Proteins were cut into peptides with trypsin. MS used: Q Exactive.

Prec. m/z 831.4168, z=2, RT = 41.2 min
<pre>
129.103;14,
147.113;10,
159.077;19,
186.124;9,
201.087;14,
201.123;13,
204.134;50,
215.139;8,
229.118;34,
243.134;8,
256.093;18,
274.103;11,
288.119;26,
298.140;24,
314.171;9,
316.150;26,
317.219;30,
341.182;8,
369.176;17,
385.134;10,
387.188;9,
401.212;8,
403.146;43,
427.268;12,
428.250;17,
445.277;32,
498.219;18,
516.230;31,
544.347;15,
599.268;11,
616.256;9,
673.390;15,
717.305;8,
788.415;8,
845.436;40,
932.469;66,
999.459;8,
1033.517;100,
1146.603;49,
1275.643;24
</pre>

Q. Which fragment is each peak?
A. 147.113 is y1 | 204.134 is y2 | 317.219 is y3 | 445.277 is y4 | 544.347 is y5 | 673.390 is y6 | 788.415 is y7 | 845.436 is y8 | 932.469 is y9 | 1033.517 is y10 | 1146.603 is y11 | 1275.643 is y12 | 229.118 is b2 | 316.150 is b3 | 387.188 is b4 | 516.230 is b5 | 129.103 is y1-H2O | 186.124 is y2-H2O | 427.268 is y4-H2O | 428.250 is y4-NH3 | 298.140 is b3-H2O | 369.176 is b4-H2O | 498.219 is b5-H2O | 201.123 is a2 | 159.077 is int. SA | 201.087 is int. AE | 215.139 is int. LT | 243.134 is int. EL | 256.093 is int. DSA-H2O | 274.103 is int. DSA | 288.119 is int. SAE | 314.171 is int. AEL | 403.146 is int. DSAE

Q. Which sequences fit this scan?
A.
* IDSAELTSGDEVQIGK [very high, 99%]